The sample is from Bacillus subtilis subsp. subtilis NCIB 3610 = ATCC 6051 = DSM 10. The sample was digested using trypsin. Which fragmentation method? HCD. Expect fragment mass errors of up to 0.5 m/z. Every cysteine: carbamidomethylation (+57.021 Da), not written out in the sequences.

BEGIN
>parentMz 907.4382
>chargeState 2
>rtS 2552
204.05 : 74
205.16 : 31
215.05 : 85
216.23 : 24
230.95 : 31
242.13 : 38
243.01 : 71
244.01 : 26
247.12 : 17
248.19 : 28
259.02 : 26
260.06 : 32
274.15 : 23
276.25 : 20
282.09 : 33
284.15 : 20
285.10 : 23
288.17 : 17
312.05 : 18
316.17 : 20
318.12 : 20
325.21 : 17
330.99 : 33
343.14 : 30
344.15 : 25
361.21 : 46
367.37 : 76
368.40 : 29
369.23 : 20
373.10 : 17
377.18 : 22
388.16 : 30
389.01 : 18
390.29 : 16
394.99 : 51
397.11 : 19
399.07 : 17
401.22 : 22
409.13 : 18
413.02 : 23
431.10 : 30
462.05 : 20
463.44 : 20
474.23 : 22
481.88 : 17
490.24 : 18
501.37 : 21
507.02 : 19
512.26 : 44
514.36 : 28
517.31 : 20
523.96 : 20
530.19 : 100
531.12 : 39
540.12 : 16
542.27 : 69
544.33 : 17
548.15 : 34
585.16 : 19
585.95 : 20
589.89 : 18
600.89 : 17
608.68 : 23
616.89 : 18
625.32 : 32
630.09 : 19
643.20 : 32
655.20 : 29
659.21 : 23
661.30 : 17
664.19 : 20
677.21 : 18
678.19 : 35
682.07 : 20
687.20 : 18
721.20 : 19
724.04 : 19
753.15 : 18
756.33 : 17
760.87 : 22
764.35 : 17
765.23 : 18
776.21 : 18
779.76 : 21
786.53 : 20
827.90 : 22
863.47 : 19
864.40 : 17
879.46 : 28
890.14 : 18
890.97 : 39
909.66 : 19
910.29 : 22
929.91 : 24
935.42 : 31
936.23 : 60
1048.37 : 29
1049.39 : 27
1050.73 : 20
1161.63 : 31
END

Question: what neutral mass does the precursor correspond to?
Mass (neutral) 1812.862 Da, computed as (m/z − 1.00728) × 2.

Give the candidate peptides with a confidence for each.
#1 LESTATYLGNSFYYGK (confident)

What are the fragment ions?
y2 (204.05), a2 (215.05), b2 (243.01), b3-H2O (312.05), y3 (367.37), b4-H2O (413.02), b4 (431.10), a5 (474.23), y4-H2O (512.26), y4 (530.19), y4 isotope (531.12), b6-H2O (585.16), y5-H2O (659.21), y5 (677.21), y6 (764.35), y14++ (786.53), b8 (879.46), y8 (935.42), b9 (936.23), y9 (1048.37)